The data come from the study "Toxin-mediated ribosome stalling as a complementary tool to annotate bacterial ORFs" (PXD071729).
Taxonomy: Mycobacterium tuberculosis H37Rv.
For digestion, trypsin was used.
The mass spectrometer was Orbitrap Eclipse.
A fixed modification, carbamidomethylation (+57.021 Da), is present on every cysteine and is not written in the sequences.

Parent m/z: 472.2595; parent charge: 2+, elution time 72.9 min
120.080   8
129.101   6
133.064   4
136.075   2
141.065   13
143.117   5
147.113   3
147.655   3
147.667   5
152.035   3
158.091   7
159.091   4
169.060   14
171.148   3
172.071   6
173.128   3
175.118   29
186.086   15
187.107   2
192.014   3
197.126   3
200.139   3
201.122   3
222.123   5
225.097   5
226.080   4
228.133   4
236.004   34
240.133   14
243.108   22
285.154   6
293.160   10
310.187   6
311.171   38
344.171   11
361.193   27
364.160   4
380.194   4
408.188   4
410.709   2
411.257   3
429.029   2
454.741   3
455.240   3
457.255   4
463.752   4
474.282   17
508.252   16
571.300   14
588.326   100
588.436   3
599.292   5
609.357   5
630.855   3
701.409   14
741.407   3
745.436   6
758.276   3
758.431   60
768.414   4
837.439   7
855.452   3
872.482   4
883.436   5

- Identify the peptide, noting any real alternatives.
  #1 ANGINLWR, 0.99

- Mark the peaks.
  y1 175.12
y2 361.19
y3 474.28
y4 588.33
y5 701.41
y6 758.43
y7 872.48
b2 186.09
b3 243.11
y2-NH3 344.17
y3-NH3 457.26
y4-NH3 571.30
y6-NH3 741.41
y7-NH3 855.45
b2-NH3 169.06
b3-H2O 225.10
b3-NH3 226.08
a2 158.09
p-NH3++ 463.75
int NG 172.07
int IN-CO 200.14
int IN 228.13
int NGI 285.15
W immonium 159.09

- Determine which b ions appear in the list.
  b2 and b3.

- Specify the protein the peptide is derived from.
  Probable glycine dehydrogenase (decarboxylating) (gcvP, P9WN53), residues 405 to 412.

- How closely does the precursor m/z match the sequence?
  +1.0 ppm, based on a calculated m/z of 472.2591.